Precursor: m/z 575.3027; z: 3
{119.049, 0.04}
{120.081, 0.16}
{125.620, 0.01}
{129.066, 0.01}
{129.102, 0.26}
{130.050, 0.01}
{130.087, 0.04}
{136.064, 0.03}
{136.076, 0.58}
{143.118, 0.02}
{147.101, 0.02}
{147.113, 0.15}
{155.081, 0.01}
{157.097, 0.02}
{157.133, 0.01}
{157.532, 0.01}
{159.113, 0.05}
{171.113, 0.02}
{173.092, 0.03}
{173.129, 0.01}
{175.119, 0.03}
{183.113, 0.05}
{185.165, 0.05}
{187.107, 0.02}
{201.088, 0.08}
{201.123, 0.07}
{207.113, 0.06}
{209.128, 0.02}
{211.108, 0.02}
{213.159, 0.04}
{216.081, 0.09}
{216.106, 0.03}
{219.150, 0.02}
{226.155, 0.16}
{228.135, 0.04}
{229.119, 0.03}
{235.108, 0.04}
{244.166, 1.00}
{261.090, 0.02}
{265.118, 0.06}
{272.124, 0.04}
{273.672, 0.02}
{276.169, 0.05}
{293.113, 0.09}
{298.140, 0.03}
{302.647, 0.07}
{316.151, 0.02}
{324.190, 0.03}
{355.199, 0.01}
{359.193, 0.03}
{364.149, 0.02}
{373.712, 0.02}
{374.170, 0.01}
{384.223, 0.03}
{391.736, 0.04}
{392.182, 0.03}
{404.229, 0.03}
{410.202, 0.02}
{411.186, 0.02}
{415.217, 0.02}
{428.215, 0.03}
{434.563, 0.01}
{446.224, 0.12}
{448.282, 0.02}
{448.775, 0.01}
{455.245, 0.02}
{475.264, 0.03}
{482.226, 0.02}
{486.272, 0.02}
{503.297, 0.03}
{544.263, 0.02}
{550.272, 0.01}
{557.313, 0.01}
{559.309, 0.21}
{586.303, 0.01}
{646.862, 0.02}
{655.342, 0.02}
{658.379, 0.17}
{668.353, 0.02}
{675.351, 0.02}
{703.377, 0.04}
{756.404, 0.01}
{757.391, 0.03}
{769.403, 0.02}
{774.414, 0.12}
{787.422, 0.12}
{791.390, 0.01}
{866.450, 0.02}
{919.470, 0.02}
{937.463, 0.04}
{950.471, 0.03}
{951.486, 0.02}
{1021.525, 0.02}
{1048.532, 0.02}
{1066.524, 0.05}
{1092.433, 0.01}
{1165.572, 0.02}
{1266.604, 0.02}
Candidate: FKQVAEAYEVLSDPK (99%)
Modifications: none | Molecular formula: C79H122N18O25 | Precursor mass error: +2.0 ppm | Matched intensity: 79% | Bonds covered: 12 of 14 | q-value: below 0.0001 | Protein's organism: Echinococcus multilocularis | Neutral mass: 1722.886 Da
Peak labels: 120.081 imm(F) | 129.102 y1-18 | 130.087 y1-17 | 136.076 imm(Y) | 143.118 int. VA-28 | 147.113 y1 | 171.113 int. VA | 173.092 int. AE-28 | 173.129 int. LS-28 | 183.113 int. LS-18 | 185.165 int. VL-28 | 201.088 int. AE | 201.123 int. LS | 207.113 int. AY-28 | 211.108 int. EV-18 | 213.159 int. VL | 226.155 y2-18 | 228.135 int. QV | 229.119 int. EV | 235.108 int. AY | 244.166 y2 | 265.118 int. YE-28 | 272.124 int. AEA | 276.169 b2 | 293.113 int. YE | 298.140 int. LSD-18 | 316.151 int. LSD | 359.193 y3 | 364.149 int. EAY | 374.170 int. YEV-18 | 392.182 int. YEV | 404.229 b3 | 415.217 int. VLSD | 428.215 y4-18 | 446.224 y4 | 486.272 b4-17 | 503.297 b4 | 557.313 b5-17 | 559.309 y5 | 658.379 y6 | 703.377 b6 | 756.404 b7-18 | 757.391 b7-17 | 769.403 y7-18 | 774.414 b7 | 787.422 y7 | 919.470 b8-18 | 1021.525 y9 | 1066.524 b9

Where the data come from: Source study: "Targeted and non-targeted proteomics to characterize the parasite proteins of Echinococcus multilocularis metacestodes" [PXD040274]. Sample origin: Echinococcus multilocularis. The study characterises the proteome of in vitro grown Echinococcus multilocularis metacestodes, comparing vesicle tissue, vesicle fluid and conditioned culture medium, plus vesicle fluid from infected mice, and uses targeted proteomics to follow uptake of HA-tagged antigen B subunits. Proteolysis: trypsin. Fragmentation was carried out by HCD.